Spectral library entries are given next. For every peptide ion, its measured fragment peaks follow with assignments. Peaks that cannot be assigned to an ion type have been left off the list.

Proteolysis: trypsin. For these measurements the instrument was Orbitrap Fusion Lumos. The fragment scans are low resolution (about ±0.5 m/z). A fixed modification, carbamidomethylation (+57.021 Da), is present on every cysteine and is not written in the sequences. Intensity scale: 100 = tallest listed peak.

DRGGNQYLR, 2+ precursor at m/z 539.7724
peak 136.12 I=27 "imm Y"
peak 157.07 I=2 "y1-H2O+"
peak 158.11 I=4 "y1-NH3+"
peak 175.17 I=27 "y1+"
peak 255.15 I=10 "b2-NH3+"
peak 271.05 I=3 "y2-NH3+"
peak 272.18 I=7 "b2+"
peak 288.26 I=4 "y2+"
peak 404.20 I=10 "y7++"
peak 451.23 I=5 "y3+"
peak 482.26 I=100 "y8++"
peak 500.35 I=9 "b5+"
peak 531.04 I=39 "parent-H2O++"
peak 579.38 I=4 "y4+"
peak 600.25 I=3 "a6+"
peak 611.25 I=2 "b6-NH3+"
peak 628.21 I=15 "b6+"
peak 629.26 I=2 "b6+ M+1"
peak 676.32 I=10 "y5-NH3+"
peak 693.38 I=2 "y5+"
peak 750.31 I=6 "y6+"
peak 763.29 I=6 "a7+"
peak 774.29 I=2 "b7-NH3+"
peak 790.36 I=4 "y7-NH3+"
peak 791.30 I=15 "b7+"
peak 807.34 I=36 "y7+"
peak 876.39 I=13 "a8+"
peak 904.40 I=10 "b8+"
Estimated confidence: 99%

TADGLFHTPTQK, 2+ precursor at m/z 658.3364
peak 110.10 I=25 "imm H"
peak 120.14 I=17 "imm F"
peak 129.14 I=64 "y1-H2O+"
peak 145.13 I=100 "a2+"
peak 147.11 I=27 "y1+"
peak 173.08 I=48 "b2+"
peak 257.16 I=26 "y2-H2O+"
peak 258.14 I=34 "y2-NH3+"
peak 275.11 I=19 "y2+"
peak 327.11 I=14 "b4-H2O+"
peak 345.26 I=28 "b4+"
peak 376.36 I=7 "y3+"
peak 430.18 I=27 "a5+"
peak 440.15 I=11 "b5-H2O+"
peak 455.20 I=16 "y4-H2O+"
peak 458.13 I=13 "b5+"
peak 473.17 I=89 "y4+"
peak 572.17 I=37 "y10++"
peak 574.35 I=45 "y5+"
peak 607.82 I=16 "y11++"
peak 649.31 I=32 "parent-H2O++"
peak 693.38 I=22 "y6-H2O+"
peak 711.28 I=32 "y6+"
peak 724.25 I=8 "b7-H2O+"
peak 742.33 I=24 "b7+"
peak 825.34 I=10 "b8-H2O+"
peak 840.39 I=10 "y7-H2O+"
peak 843.39 I=19 "b8+"
peak 858.46 I=31 "y7+"
peak 971.54 I=8 "y8+"
Estimated confidence: 99%